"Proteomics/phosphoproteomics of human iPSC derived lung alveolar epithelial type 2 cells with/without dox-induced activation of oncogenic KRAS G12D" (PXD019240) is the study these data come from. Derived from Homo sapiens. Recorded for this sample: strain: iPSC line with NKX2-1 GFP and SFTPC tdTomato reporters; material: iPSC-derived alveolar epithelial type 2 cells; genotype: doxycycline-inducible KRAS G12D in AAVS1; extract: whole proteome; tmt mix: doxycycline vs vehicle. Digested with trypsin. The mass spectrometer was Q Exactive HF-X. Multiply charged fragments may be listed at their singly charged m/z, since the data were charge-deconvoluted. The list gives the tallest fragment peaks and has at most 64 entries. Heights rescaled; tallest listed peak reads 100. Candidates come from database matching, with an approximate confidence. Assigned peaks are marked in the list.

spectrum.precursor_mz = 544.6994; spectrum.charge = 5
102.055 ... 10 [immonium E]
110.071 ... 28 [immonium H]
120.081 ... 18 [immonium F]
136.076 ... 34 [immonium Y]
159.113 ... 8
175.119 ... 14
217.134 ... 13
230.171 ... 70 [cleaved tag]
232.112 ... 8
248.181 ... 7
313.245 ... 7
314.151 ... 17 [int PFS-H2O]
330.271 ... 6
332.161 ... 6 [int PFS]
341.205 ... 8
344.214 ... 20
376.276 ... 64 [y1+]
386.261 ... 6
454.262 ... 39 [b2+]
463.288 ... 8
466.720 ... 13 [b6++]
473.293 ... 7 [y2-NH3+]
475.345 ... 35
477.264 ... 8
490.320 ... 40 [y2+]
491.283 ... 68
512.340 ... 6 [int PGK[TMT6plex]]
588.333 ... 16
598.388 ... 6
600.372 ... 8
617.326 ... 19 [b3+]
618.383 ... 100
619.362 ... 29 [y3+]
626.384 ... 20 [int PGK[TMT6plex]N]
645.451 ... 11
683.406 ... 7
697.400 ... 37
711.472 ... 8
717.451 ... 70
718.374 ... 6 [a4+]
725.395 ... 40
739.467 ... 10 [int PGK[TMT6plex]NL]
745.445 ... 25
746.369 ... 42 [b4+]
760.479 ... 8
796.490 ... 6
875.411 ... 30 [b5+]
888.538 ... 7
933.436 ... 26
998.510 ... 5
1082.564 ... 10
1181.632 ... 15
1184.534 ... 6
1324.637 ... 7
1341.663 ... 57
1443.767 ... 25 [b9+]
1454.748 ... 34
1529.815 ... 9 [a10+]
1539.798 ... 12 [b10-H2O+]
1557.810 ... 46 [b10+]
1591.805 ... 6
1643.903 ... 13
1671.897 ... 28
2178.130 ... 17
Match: [TMT6plex]-SHYEEGPGK[TMT6plex]NLPFSVENK[TMT6plex]
Chance of being right: 0.99
Modified residues: a TMT 6/10/11-plex tag on the N-terminus, a TMT 6/10/11-plex tag on K9 and a TMT 6/10/11-plex tag on K18; Calculated monoisotopic mass: 2718.4586 Da; Intensity explained: 43%; Bonds covered: 10 of 17; From protein: Cytochrome c oxidase subunit 7C, mitochondrial (COX7C, P15954); Organism: Homo sapiens; Residues whose order the peaks leave open: S1-H2, P7-K9, L11-V15